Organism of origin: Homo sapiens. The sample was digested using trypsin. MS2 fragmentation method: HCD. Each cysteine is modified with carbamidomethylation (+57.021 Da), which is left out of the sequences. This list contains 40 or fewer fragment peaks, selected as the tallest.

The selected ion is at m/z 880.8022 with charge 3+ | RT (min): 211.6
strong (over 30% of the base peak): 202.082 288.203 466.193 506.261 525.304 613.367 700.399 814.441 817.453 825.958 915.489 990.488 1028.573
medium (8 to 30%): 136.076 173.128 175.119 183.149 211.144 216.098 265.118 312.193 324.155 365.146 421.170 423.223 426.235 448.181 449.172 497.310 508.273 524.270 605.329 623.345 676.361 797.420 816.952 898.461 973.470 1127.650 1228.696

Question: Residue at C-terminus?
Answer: Arginine (R)

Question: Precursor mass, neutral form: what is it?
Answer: The m/z less the proton mass (1.00728), all multiplied by 3, is 2639.385 Da.

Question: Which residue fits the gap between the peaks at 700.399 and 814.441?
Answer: The distance between the peaks is 114.042, which fits the residue mass of asparagine (N), 114.043.

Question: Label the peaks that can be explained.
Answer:
- y8, 915.489
- y15^2, 825.958
- y9, 1028.573
- y7, 814.441
- b2, 202.082
- y5, 613.367
- y6, 700.399
- b4, 466.193
- int PITNV, 525.304
- b9, 990.488
- y15-18^2 13C, 817.453
- y2, 288.203
- b3, 365.146
- int VPPE, 423.223
- int PPE, 324.155
- int PPEVT, 524.270
- b4-18, 448.181
- b9-17, 973.470
- y15-18^2, 816.952
- int PI-28, 183.149
- y1, 175.119
- imm(Y), 136.076
- int YT, 265.118
- int PITN, 426.235
- y10, 1127.650
- int TN, 216.098
- y11, 1228.696
- y8-17, 898.461
- int PI, 211.144
- int TPI, 312.193
- int PPEVTV, 623.345
- y7-17, 797.420

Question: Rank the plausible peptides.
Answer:
1. SNYTPITNVPPEVTVLTNSPVELR (prob. 99%)

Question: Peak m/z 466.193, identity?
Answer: The peak at m/z 466.193 is b4: the first 4 residues (SNYT), charge 1+.

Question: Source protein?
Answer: HLA class II histocompatibility antigen, DR alpha chain (HLA-DRA, P01903), residues 102 to 125.

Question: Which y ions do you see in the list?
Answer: y1, y2, y5, y6, y7, y8, y9, y10, y11 and y15.